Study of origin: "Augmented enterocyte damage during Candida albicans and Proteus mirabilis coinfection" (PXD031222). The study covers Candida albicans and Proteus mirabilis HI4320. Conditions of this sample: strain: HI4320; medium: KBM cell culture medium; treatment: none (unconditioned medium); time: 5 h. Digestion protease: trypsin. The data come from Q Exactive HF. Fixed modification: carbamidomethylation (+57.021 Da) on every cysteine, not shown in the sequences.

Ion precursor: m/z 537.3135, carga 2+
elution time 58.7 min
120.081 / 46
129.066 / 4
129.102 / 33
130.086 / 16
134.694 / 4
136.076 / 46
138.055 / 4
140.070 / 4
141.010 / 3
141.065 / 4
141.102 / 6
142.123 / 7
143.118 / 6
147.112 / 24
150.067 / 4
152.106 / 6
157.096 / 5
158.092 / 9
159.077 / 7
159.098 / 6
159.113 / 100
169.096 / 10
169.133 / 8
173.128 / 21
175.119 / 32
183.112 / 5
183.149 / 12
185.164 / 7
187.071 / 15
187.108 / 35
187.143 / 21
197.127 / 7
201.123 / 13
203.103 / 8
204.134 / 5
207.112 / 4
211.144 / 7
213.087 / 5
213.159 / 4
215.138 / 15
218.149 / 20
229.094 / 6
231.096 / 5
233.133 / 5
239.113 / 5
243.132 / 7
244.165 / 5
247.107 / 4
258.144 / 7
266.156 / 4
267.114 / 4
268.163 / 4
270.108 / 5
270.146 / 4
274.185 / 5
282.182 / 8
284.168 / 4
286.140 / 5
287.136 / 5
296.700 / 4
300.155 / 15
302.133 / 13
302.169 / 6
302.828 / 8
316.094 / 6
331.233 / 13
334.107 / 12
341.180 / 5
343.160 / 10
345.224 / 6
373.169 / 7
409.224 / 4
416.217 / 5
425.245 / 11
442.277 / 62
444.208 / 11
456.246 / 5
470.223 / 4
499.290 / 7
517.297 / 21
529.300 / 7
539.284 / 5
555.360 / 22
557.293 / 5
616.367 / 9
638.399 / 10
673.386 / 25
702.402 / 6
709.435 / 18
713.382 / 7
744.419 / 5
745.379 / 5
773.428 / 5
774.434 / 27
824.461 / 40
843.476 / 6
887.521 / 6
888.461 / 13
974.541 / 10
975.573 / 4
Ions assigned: 147.11 y1, 218.15 y2, 331.23 y3, 517.30 y5, 616.37 y6, 673.39 y7, 774.43 y8, 887.52 y9, 974.54 y10, 187.11 b2, 129.10 y1-H2O, 130.09 y1-NH3, 201.12 y2-NH3, 499.29 y5-H2O, 169.10 b2-H2O, 282.18 b3-H2O, 159.11 a2, 258.14 internal TGV, 286.14 internal VGE, 300.16 internal GEI, 302.17 internal SLT, 343.16 internal GVGE
Shortlist: {"VSLTGVGEIAK": "99%"}
Molecular formula: C47H84N12O16 | Precursor mass error: -0.4 ppm | Share of listed intensity explained: 36% | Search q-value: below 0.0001 | Organism: Proteus mirabilis | Observed mass: 1072.612 Da
Another precursor seems to contribute: SVDAM[+15.9949]IPIGR (2+), giving 175.12 y1, 302.13 b3, 345.22 y3, 373.17 b4, 442.28 y4, 555.36 y5, 773.43 y7, 888.46 y8